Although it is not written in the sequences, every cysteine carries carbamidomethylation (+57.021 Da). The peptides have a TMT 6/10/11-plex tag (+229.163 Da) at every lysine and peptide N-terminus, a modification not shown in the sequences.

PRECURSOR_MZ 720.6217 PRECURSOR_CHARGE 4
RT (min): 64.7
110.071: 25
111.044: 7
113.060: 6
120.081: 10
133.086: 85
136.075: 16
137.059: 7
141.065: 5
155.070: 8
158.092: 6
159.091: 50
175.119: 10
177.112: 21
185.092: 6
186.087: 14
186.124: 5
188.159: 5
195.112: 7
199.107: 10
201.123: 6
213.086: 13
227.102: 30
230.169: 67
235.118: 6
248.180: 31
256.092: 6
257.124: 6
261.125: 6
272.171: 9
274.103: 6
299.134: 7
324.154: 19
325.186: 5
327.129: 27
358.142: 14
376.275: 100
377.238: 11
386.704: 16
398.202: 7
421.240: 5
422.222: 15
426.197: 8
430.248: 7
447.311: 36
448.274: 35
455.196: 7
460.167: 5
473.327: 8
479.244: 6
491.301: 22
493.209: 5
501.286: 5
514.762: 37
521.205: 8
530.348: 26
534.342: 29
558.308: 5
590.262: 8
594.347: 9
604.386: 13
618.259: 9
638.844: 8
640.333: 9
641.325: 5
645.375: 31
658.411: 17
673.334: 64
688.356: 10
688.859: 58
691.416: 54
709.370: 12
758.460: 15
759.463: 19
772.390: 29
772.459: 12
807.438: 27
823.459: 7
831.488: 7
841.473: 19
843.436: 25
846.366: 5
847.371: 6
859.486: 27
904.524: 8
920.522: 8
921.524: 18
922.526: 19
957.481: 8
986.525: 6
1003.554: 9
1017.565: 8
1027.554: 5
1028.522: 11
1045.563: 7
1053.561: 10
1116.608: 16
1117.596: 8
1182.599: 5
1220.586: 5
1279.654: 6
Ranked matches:
* AEAGDVANAILDGTDAVM[Oxidation]LSGESAK, weak, 50%
* AEAGDVANAIIDGTDAVM[Oxidation]LSGESAK, weak, 50%
The sequence fits with Ile and with Leu.
Fragment assignments, taking the likeliest candidate:
m/z 376.28: y1
m/z 447.31: y2
m/z 534.34: y3
m/z 807.44: y6
m/z 920.52: y7
m/z 430.25: b2
m/z 501.29: b3
m/z 558.31: b4
m/z 673.33: b5
m/z 843.44: b7
m/z 957.48: b8
m/z 1028.52: b9
m/z 645.38: y4-H2O
m/z 1003.55: y8-CH4SO
m/z 256.09: internal-DGT-H2O
m/z 257.12: internal-ANA
m/z 274.10: internal-DGT
m/z 230.17: tag ion
Looks chimeric with: FAPLNSWPDNVSLDK (3+, m/z 721.06): b2 448.27, y2 491.30, y3 604.39, b4 658.41, y4 691.42, b6 859.49, y6 904.52, b7 1045.56, y8 1116.61

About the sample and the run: The protease used was trypsin.